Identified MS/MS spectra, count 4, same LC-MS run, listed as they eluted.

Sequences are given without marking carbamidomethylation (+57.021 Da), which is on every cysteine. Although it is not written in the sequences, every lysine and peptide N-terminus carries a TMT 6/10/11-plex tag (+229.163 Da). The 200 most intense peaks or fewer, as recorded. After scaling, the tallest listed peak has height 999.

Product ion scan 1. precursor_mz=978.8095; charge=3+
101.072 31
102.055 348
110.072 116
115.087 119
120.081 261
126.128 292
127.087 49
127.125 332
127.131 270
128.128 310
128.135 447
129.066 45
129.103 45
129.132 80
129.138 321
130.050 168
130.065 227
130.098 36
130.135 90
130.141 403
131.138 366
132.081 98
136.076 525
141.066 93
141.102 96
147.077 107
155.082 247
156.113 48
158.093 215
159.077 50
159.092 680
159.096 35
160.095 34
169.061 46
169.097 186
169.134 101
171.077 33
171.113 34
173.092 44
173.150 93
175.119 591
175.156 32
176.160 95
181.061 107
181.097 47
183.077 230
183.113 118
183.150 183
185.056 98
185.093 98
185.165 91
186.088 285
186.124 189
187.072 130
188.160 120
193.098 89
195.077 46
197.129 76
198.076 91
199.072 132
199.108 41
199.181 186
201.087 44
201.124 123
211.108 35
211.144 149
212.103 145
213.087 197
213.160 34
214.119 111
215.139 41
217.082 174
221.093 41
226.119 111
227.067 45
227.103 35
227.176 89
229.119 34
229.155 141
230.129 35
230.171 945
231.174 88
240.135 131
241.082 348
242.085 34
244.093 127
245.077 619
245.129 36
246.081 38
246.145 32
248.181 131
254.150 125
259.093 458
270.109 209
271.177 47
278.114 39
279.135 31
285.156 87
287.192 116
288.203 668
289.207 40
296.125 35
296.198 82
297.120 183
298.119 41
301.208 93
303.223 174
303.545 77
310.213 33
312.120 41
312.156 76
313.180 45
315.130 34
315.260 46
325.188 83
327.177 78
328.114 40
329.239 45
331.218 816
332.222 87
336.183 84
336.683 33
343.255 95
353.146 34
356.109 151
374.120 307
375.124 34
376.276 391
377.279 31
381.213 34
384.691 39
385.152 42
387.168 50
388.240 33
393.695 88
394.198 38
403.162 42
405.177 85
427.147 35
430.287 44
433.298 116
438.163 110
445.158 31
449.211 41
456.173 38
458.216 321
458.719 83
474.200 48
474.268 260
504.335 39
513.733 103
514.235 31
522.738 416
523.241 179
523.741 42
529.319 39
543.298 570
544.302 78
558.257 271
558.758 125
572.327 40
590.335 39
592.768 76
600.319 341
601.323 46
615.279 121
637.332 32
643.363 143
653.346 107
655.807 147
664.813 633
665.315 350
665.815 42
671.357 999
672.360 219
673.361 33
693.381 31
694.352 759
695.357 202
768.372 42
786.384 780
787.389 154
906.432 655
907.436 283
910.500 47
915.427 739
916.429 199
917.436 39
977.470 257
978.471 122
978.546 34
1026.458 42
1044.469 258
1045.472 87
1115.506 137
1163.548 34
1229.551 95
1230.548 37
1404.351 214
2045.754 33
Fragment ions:
* 671.357 = b5
* 230.171 = tag ion
* 331.218 = b1
* 786.384 = b6
* 694.352 = y6
* 915.427 = b7
* 159.092 = imm. W
* 288.203 = y2
* 906.432 = y8
* 245.077 = DE internal
* 175.119 = y1
* 543.298 = b3
* 136.076 = imm. Y
* 259.093 = EE internal
* 128.135 = tag reporter
* 130.141 = tag reporter
* 131.138 = tag reporter
* 102.055 = imm. E
* 241.082 = EE-H2O internal
* 600.319 = b4
* 127.125 = tag reporter
* 129.138 = tag reporter
* 128.128 = tag reporter
* 374.120 = DEE internal
* 126.128 = tag reporter
* 186.088 = AN internal
* 907.436 = y8 M+1
* 127.131 = tag reporter
* 474.268 = y4
* 1044.469 = b8
* 183.077 = EA-H2O internal
* 672.360 = b5 M+1
* 158.093 = y1-NH3
* 270.109 = PDG internal
* 695.357 = y6 M+1
* 916.429 = b7 M+1
* 213.087 = PD internal
* 186.124 = NV-CO internal
* 169.097 = AP internal
* 199.181 = IL-CO internal
* 297.120 = EAN-H2O internal
* 303.223 = a1
* 217.082 = SE internal
* 787.389 = b6 M+1
* 356.109 = DEE-H2O internal
* 643.363 = a5
* 1115.506 = b9
* 199.072 = SE-H2O internal
* 187.072 = AD internal
* 244.093 = DGA internal
* 201.124 = LS internal
* 978.471 = precursor(3+)
* 183.113 = LS-H2O internal
* 214.119 = NV internal
* 653.346 = b5-H2O
* 185.093 = PD-CO internal
* 141.102 = AP-CO internal
* 1229.551 = b10
* 185.165 = VI-CO internal
* 130.135 = tag reporter
* 193.098 = GY-CO internal
* 227.176 = IL internal
* 231.174 = tag ion M+1
* 1045.472 = b8 M+1
* 285.156 = ANV internal
* 332.222 = b1 M+1
* 129.132 = tag reporter
* 544.302 = b3 M+1
* 387.168 = EWA internal
* 159.077 = AD-CO internal
* 474.200 = SEWA internal
* 271.177 = y2-NH3
* 601.323 = b4 M+1
* 227.067 = DE-H2O internal
* 129.066 = GA internal
* 201.087 = EA internal
* 173.092 = EA-CO internal
* 385.152 = SEW-H2O internal
* 403.162 = SEW internal
* 768.372 = b6-H2O
* 1026.458 = b8-H2O
* 221.093 = GY internal
* 289.207 = y2 M+1
* 572.327 = a4
* 278.114 = GYG internal
* 917.436 = b7 M+2
* 456.173 = PDGAD internal
* 246.081 = DE internal M+1
* 1230.548 = b10 M+1
* 159.096 = y1-NH3 M+1
* 315.130 = EAN internal
* 213.160 = VI internal
* 242.085 = EE-H2O internal M+1
* 375.124 = DEE internal M+1
* 160.095 = imm. W M+1
* 1163.548 = y10
* 673.361 = b5 M+2
* 637.332 = y5
* 445.158 = ADEE internal
* 101.072 = GA-CO internal
Suggested sequence: TPDGADEEANVILSEWAPDGYGELR picked at isotope +1, 0.99

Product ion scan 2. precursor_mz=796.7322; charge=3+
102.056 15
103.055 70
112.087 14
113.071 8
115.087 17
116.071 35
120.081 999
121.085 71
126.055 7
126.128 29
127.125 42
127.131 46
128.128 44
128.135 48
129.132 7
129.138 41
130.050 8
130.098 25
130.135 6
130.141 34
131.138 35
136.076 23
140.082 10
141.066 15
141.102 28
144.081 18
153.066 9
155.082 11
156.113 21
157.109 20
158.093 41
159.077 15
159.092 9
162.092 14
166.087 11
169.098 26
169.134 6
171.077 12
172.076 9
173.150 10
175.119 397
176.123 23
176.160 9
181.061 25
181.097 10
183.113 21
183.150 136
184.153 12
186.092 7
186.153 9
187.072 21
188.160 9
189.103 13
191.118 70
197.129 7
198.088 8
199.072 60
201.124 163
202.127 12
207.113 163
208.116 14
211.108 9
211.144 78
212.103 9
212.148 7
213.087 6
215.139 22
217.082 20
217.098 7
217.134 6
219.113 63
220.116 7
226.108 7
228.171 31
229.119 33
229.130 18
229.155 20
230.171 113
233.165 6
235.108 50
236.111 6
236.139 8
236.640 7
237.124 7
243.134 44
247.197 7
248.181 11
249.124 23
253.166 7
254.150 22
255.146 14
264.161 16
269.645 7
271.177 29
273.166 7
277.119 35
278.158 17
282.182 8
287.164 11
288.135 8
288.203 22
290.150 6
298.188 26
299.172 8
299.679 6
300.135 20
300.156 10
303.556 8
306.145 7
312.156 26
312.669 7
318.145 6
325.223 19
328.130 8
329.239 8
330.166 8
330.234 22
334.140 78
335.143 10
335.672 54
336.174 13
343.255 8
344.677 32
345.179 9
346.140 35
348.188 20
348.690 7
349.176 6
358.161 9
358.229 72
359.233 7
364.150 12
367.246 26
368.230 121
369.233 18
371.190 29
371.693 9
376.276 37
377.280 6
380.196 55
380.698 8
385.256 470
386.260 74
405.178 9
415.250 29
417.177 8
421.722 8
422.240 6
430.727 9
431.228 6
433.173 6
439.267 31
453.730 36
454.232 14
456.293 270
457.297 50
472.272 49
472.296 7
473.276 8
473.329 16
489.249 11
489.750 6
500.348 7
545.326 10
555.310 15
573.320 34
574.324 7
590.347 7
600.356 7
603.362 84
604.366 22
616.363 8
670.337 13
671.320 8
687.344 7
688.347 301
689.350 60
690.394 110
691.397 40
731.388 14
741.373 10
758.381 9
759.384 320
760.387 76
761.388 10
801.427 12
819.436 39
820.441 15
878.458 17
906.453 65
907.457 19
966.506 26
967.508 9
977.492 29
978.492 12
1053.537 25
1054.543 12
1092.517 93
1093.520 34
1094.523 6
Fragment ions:
* 120.081 = imm. F
* 385.256 = y3
* 175.119 = y1
* 759.384 = b6
* 688.347 = b5
* 456.293 = y4
* 201.124 = DL-CO internal
* 207.113 = SF-CO internal
* 183.150 = PL-CO internal
* 368.230 = y3-NH3
* 230.171 = tag ion
* 690.394 = y6
* 1092.517 = b9
* 603.362 = y5
* 334.140 = DAF internal
* 211.144 = PL internal
* 760.387 = b6 M+1
* 386.260 = y3 M+1
* 358.229 = b1
* 121.085 = imm. F M+1
* 191.118 = AF-CO internal
* 906.453 = b7
* 219.113 = AF internal
* 689.350 = b5 M+1
* 199.072 = TD-H2O internal
* 235.108 = SF internal
* 457.297 = y4 M+1
* 472.272 = b3
* 128.135 = tag reporter
* 127.131 = tag reporter
* 243.134 = LE internal
* 128.128 = tag reporter
* 127.125 = tag reporter
* 129.138 = tag reporter
* 158.093 = y1-NH3
* 691.397 = y6 M+1
* 819.436 = y7
* 277.119 = FE internal
* 346.140 = ESF-H2O internal
* 131.138 = tag reporter
* 573.320 = b4
* 1093.520 = b9 M+1
* 130.141 = tag reporter
* 229.119 = DL internal
* 439.267 = y4-NH3
* 977.492 = b8
* 126.128 = tag reporter
* 271.177 = y2-NH3
* 415.250 = b2
* 141.102 = AP-CO internal
* 367.246 = y3-H2O
* 966.506 = y8
* 169.098 = AP internal
* 312.156 = LES-H2O internal
* 1053.537 = y9
* 249.124 = FE-CO internal
* 176.123 = y1 M+1
* 330.234 = a1
* 604.366 = y5 M+1
* 288.203 = y2
* 215.139 = LE-CO internal
* 187.072 = DA internal
* 157.109 = y1-H2O
* 217.082 = TD internal
* 907.457 = b7 M+1
* 369.233 = y3-NH3 M+1
* 878.458 = a7
* 141.066 = GT-H2O internal
* 102.056 = imm. E
* 159.077 = GT internal
* 555.310 = b4-H2O
* 820.441 = y7 M+1
* 208.116 = SF-CO internal M+1
* 112.087 = imm. R-NH3
* 731.388 = a6
* 670.337 = b5-H2O
* 184.153 = PL-CO internal M+1
* 1054.543 = y9 M+1
* 978.492 = b8 M+1
* 364.150 = ESF internal
* 801.427 = y7-H2O
* 202.127 = DL-CO internal M+1
* 300.156 = ADL internal
* 335.143 = DAF internal M+1
* 761.388 = b6 M+2
* 545.326 = a4
* 741.373 = y13(2+)
* 405.178 = DAFA internal
* 358.161 = DLE internal
* 967.508 = y8 M+1
* 473.276 = b3 M+1
* 282.182 = APL internal
* 288.135 = SFA-H2O internal
* 330.166 = LES internal
* 671.320 = b5-NH3
* 217.098 = SF-H2O internal
* 212.148 = PL internal M+1
* 359.233 = b1 M+1
* 220.116 = AF internal M+1
* 306.145 = SFA internal
* 574.324 = b4 M+1
* 129.132 = tag reporter
* 1094.523 = b9 M+2
* 130.135 = tag reporter
* 236.111 = SF internal M+1
* 290.150 = AFA internal
Suggested sequence: QGGTDAFADLESFESFAPLR picked at isotope +1, 0.99

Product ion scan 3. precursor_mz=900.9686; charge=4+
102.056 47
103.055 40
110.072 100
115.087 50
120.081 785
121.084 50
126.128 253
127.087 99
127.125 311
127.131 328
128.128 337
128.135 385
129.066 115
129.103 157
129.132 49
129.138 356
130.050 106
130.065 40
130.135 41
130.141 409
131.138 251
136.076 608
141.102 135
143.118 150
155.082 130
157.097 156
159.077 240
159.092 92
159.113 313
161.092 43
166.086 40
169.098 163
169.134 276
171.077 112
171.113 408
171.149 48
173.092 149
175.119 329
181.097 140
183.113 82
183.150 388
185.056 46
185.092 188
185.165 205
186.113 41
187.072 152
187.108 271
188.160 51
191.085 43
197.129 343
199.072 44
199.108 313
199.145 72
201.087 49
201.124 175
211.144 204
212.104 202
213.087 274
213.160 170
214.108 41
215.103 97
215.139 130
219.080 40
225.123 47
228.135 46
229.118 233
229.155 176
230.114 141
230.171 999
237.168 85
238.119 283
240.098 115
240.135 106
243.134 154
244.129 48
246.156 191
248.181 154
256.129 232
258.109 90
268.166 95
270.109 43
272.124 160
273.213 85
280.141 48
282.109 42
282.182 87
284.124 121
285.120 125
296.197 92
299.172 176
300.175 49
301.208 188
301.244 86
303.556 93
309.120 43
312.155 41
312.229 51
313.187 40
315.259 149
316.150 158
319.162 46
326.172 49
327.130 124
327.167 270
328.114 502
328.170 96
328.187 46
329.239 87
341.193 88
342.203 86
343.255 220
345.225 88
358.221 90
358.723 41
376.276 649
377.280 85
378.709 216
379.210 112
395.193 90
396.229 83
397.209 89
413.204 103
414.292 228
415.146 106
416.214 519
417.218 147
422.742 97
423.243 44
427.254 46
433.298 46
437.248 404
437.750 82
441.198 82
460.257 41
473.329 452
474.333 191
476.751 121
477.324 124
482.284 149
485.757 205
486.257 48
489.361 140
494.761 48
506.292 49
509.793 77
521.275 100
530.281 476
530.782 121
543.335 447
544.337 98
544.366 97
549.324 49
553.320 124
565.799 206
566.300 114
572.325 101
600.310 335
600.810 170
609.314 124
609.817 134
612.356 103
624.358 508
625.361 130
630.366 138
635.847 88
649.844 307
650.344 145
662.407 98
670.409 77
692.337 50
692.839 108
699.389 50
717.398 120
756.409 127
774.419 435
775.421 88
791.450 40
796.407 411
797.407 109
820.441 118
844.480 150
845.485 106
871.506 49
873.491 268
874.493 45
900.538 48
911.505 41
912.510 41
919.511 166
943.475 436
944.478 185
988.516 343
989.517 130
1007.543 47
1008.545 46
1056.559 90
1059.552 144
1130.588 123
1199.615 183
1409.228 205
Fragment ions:
* 230.171 = tag ion
* 120.081 = imm. F
* 624.358 = y6
* 328.114 = PDD internal
* 543.335 = b3
* 943.475 = y9
* 774.419 = b6
* 796.407 = y8
* 130.141 = tag reporter
* 128.135 = tag reporter
* 129.138 = tag reporter
* 988.516 = b8
* 128.128 = tag reporter
* 175.119 = y1
* 127.131 = tag reporter
* 127.125 = tag reporter
* 873.491 = b7
* 126.128 = tag reporter
* 131.138 = tag reporter
* 414.292 = b2
* 212.104 = AAS-H2O internal
* 246.156 = y2
* 301.208 = b1
* 944.478 = y9 M+1
* 1199.615 = b11-H2O
* 272.124 = GVD internal
* 316.150 = SVE internal
* 482.284 = y4
* 1059.552 = b9
* 230.114 = AAS internal
* 630.366 = b4
* 989.517 = b8 M+1
* 625.361 = y6 M+1
* 756.409 = b6-H2O
* 553.320 = y5
* 1130.588 = b10
* 717.398 = b5
* 379.210 = AAHV internal
* 797.407 = y8 M+1
* 692.839 = y13(2+) M+1
* 415.146 = SPDD internal
* 612.356 = b4-H2O
* 110.072 = imm. H
* 544.337 = b3 M+1
* 258.109 = DAA internal
* 1056.559 = y10
* 775.421 = b6 M+1
* 345.225 = y3
* 342.203 = VEL internal
* 273.213 = a1
* 441.198 = PDDL internal
* 312.229 = LVV internal
* 699.389 = b5-H2O
* 692.337 = y13(2+)
* 121.084 = imm. F M+1
* 129.132 = tag reporter
* 280.141 = AAH internal
* 244.129 = SGV internal
* 102.056 = imm. E
* 874.493 = b7 M+1
* 130.135 = tag reporter
Suggested sequence: ALESSGVDAASVELVVLATSSPDDLFGDAAHVAR picked at isotope +2, 0.99

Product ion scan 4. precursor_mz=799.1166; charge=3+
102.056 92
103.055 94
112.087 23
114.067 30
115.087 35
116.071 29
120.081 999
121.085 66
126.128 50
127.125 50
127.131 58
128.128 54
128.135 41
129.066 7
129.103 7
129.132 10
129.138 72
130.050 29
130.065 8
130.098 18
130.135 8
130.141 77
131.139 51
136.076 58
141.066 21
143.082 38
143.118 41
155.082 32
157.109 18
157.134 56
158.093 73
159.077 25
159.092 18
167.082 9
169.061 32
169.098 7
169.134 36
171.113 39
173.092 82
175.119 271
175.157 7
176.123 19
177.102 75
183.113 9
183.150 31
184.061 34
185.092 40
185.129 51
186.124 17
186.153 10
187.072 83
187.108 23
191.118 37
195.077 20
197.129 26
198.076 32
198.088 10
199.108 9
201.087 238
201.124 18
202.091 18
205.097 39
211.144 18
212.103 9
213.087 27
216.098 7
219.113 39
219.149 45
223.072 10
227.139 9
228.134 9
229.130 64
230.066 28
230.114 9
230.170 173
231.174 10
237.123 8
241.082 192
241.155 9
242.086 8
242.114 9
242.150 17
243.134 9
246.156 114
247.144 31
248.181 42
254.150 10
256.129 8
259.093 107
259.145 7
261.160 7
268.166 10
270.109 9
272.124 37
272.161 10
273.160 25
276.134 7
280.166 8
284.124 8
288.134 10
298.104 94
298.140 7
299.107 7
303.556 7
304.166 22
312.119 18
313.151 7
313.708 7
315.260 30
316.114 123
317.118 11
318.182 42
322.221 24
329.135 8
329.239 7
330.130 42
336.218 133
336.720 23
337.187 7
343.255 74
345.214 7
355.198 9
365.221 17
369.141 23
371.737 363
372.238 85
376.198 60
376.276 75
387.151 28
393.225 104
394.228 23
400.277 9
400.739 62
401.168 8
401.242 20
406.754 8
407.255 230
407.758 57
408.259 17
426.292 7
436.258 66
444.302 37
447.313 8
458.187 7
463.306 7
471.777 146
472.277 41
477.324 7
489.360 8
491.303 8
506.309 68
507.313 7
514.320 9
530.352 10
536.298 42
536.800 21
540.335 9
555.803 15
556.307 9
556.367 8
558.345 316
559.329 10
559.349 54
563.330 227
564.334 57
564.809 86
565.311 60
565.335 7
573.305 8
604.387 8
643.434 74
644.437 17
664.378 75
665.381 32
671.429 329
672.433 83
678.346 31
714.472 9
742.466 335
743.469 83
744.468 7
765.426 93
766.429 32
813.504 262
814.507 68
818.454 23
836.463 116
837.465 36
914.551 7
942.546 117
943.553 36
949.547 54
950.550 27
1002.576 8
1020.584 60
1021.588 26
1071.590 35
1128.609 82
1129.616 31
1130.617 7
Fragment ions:
* 120.081 = imm. F
* 742.466 = b5
* 671.429 = b4
* 558.345 = b3
* 175.119 = y1
* 813.504 = b6
* 201.087 = AE internal
* 563.330 = y5
* 241.082 = EE-H2O internal
* 230.170 = tag ion
* 316.114 = EEG internal
* 942.546 = b7
* 836.463 = y8
* 246.156 = y2
* 259.093 = EE internal
* 393.225 = y3
* 298.104 = EEG-H2O internal
* 765.426 = y7
* 102.056 = imm. E
* 672.433 = b4 M+1
* 187.072 = EG internal
* 743.469 = b5 M+1
* 173.092 = AT internal
* 1128.609 = b9
* 130.141 = tag reporter
* 177.102 = GF-CO internal
* 664.378 = y6
* 343.255 = b1
* 643.434 = a4
* 158.093 = y1-NH3
* 129.138 = tag reporter
* 506.309 = y4
* 814.507 = b6 M+1
* 121.085 = imm. F M+1
* 229.130 = y2-NH3
* 1020.584 = y10
* 376.198 = y3-NH3
* 127.131 = tag reporter
* 564.334 = y5 M+1
* 157.134 = IA-CO internal
* 128.128 = tag reporter
* 949.547 = y9
* 559.349 = b3 M+1
* 131.139 = tag reporter
* 185.129 = IA internal
* 127.125 = tag reporter
* 126.128 = tag reporter
* 219.149 = FV-CO internal
* 318.182 = FVA internal
* 330.130 = AEE internal
* 128.135 = tag reporter
* 143.118 = VA-CO internal
* 171.113 = VA internal
* 205.097 = GF internal
* 219.113 = FA internal
* 143.082 = AA internal
* 272.124 = AAE internal
* 191.118 = FA-CO internal
* 444.302 = b2
* 943.553 = b7 M+1
* 837.465 = y8 M+1
* 115.087 = AA-CO internal
* 1071.590 = b8
* 665.381 = y6 M+1
* 169.061 = EG-H2O internal
* 766.429 = y7 M+1
* 155.082 = AT-H2O internal
* 247.144 = FV internal
* 1129.616 = b9 M+1
* 315.260 = a1
* 387.151 = AEEG internal
* 950.550 = y9 M+1
* 1021.588 = y10 M+1
* 159.077 = TG internal
* 394.228 = y3 M+1
* 818.454 = y8-H2O
* 112.087 = imm. R-NH3
* 304.166 = GFV internal
* 141.066 = TG-H2O internal
* 176.123 = y1 M+1
* 202.091 = AE internal M+1
* 312.119 = AEE-H2O internal
* 157.109 = y1-H2O
* 644.437 = a4 M+1
* 317.118 = EEG internal M+1
* 198.088 = TN-H2O internal
* 129.132 = tag reporter
* 272.161 = TGL internal
* 231.174 = tag ion M+1
* 530.352 = a3
* 254.150 = TGL-H2O internal
* 228.134 = NI internal
* 714.472 = a5
* 540.335 = b3-H2O
* 401.168 = AAEE internal
* 130.135 = tag reporter
* 242.086 = EE-H2O internal M+1
* 1002.576 = y10-H2O
* 216.098 = TN internal
* 426.292 = b2-H2O
* 507.313 = y4 M+1
* 299.107 = EEG-H2O internal M+1
* 261.160 = LF internal
* 914.551 = a7
* 565.335 = y5 M+2
* 1130.617 = b9 M+2
* 744.468 = b5 M+2
Suggested sequence: LTNIAAEEGFVALATTGLFAR picked at isotope +1, 0.99

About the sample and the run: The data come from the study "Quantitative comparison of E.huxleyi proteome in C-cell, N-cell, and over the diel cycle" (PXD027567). Organism of origin: Emiliania huxleyi. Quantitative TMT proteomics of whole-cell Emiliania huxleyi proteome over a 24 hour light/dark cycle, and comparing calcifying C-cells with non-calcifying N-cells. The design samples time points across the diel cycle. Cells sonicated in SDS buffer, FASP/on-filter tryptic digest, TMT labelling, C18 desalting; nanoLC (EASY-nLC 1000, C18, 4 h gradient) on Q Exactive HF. The digesting enzyme was trypsin. Instrument: Q Exactive HF (fragmentation by HCD).